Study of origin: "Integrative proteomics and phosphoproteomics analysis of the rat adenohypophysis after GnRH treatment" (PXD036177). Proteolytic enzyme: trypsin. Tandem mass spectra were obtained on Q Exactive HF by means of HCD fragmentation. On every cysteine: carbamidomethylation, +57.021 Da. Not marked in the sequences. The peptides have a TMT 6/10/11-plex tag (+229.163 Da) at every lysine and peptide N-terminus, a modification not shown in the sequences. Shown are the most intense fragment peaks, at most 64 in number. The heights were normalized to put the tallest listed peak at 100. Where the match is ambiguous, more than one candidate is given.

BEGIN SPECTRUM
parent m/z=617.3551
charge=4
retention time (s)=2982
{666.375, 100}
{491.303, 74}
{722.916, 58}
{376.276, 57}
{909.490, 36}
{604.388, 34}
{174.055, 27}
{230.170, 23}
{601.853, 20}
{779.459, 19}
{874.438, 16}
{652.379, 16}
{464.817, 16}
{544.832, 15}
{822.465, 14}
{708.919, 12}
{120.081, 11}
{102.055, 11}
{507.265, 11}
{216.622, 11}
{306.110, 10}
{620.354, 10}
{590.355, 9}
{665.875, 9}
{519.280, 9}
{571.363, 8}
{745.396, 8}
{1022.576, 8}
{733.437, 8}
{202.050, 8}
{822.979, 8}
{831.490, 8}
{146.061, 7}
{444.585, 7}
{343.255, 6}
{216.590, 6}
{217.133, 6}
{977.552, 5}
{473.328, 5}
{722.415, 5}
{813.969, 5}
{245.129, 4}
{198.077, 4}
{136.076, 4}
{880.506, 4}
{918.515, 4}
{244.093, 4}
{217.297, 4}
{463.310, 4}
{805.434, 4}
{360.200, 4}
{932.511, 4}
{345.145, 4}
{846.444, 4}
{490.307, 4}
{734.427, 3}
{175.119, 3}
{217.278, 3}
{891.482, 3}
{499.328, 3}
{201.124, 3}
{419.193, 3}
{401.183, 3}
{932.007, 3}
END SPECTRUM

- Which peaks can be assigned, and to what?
  376.276: y1 +K | 491.303: y2 +D | 604.388: y3 +L | 822.465: y4 +W(+31.99) | 909.490: y5 +S | 1022.576: y6 +I | 343.255: b1 +I | 571.363: b3 +LD | 464.817: b4++ +K | 544.832: b5++ +C | 601.853: b6++ +N | 666.375: b7++ +E | 722.916: b8++ +I | 779.459: b9++ +I | 822.979: b10++ +S | 932.007: b11++ +W(+31.99) | 805.434: y4-NH3 | 891.482: y5-H2O | 813.969: b10-H2O++ | 201.124: internal IS | 244.093: internal NE | 306.110: internal SW(+31.99) | 401.183: internal ISW(+31.99)-H2O | 419.193: internal ISW(+31.99) | 102.055: imm E | 230.170: whole tag | 932.511: b11++ 13C

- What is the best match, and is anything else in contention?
  ILDKCNEIISW(+31.99)LDK (0.90)

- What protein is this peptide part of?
  Heat shock cognate 71 kDa protein (Hspa8, P63018), residues 570 to 583 (other genes whose proteins hold it: 4).

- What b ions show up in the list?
  b1, b3, b4, b5, b6, b7, b8, b9, b10 and b11.

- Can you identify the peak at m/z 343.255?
  m/z 343.255 is due to b1, that is, the first residue (I), charge 1+.